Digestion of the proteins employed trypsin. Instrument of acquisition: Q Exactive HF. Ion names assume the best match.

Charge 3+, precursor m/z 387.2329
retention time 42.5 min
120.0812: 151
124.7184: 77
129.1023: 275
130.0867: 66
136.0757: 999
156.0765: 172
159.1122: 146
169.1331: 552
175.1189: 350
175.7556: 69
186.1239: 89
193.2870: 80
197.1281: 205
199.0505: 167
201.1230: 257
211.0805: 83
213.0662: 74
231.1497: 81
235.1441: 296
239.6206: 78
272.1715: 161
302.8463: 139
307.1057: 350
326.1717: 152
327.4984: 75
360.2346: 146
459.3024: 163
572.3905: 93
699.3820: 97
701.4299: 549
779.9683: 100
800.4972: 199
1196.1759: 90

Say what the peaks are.
  175.1189 y(1) +R
  360.2346 y(3) +GK
  459.3024 y(4) +V
  572.3905 y(5) +I
  701.4299 y(6) +E
  800.4972 y(7) +V
  235.1441 a(2)
  169.1331 internal PV-28
  186.1239 internal GK
  197.1281 internal PV
  326.1717 internal PVE
  136.0757 immonium Y

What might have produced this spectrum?
VYPVEIVGKR, probability 0.98

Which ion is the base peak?
Ion: immonium Y. m/z: 136.0757. Corresponds to the immonium ion of tyrosine.

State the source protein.
40S ribosomal protein S7 (ABL_00708, A0A100I4B0, Aspergillus niger), residues 440 to 449; number of other genes with the same peptide: 5.